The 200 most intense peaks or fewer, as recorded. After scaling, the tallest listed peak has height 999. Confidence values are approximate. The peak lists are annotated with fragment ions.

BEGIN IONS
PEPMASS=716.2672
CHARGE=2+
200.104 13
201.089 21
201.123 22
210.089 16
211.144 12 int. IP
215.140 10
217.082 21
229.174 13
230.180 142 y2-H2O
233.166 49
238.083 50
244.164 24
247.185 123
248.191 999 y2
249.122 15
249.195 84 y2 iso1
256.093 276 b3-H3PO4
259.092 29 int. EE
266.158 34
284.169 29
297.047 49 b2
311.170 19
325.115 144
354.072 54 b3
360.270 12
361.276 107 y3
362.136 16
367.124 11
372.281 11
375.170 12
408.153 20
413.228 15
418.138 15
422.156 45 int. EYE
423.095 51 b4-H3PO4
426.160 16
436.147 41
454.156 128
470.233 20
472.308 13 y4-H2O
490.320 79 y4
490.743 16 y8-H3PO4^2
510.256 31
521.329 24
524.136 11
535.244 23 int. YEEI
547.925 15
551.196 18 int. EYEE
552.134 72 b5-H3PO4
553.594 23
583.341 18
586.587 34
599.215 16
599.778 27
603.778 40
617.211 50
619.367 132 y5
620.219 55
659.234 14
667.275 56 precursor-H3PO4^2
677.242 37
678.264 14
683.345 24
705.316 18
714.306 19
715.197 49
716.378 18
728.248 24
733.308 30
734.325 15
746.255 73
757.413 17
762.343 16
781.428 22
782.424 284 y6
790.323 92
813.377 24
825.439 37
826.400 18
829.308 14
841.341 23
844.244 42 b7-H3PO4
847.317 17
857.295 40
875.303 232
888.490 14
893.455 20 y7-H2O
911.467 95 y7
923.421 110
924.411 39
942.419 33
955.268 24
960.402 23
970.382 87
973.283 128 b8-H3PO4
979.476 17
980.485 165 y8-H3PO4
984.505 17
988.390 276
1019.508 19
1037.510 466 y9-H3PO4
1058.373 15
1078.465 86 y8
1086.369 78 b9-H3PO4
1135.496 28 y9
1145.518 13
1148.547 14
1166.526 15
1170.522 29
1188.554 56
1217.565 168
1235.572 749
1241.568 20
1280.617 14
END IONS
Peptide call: S(+79.97)EGS(+79.97)EYEEIPK(+4.03) (60%); or S(+79.97)EGS(+79.97)EYEELPK(+4.03) (35%)
Neutral mass: 1430.520 Da

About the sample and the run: The specimen is from Homo sapiens. The digestion used trypsin. Note that the instrument was Q Exactive HF-X. These are deconvoluted peaks, so an ion of higher charge, the precursor included, can appear at its 1+ m/z.